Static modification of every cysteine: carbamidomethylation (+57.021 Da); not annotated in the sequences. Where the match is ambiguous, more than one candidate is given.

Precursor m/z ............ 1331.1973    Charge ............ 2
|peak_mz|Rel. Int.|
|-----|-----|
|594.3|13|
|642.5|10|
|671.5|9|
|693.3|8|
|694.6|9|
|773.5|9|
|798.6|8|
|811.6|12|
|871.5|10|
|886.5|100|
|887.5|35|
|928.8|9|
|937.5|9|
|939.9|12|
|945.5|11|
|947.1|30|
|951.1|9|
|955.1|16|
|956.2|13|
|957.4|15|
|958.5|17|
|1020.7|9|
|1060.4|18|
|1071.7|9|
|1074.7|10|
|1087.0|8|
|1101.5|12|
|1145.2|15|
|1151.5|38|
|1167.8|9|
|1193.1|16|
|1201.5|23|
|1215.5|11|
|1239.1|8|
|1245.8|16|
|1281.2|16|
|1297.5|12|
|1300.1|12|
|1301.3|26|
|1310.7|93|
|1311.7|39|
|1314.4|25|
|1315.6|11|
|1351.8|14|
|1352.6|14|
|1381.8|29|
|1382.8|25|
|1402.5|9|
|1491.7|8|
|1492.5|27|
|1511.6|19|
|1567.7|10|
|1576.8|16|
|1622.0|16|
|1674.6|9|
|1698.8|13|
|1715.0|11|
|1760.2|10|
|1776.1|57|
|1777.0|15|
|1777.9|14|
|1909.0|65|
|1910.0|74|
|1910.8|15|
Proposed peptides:
1. LFISYEPSTLEAPQQAPALTDLTR - highly likely, 90%
Modifications: none | Calculated mass: 2660.3697 Da | Error: +3.9 ppm | Share of listed intensity explained: 45% | Cleavages seen: 8 of 23
Ion assignments: y8 886.5; y9 957.4; y12 1310.7; y13 1381.8; y18 1909.0; y18^2 955.1; b8 937.5; b10 1151.5; b12 1351.8; b14 1576.8; y8+i 887.5; y12+i 1311.7; y13+i 1382.8; y18+i 1910.0

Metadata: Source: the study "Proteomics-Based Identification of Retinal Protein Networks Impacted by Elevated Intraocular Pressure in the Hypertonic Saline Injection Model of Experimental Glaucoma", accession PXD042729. Sample from Rattus norvegicus. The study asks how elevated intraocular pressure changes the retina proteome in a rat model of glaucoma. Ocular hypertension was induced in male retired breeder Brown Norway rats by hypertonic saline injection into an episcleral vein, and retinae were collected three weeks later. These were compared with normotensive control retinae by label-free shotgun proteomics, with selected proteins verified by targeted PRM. Experimental condition: strain: Brown Norway; material: retina. Digested with trypsin. These spectra were measured on LTQ Orbitrap Velos. MS2 resolution: low (0.5 m/z tolerance).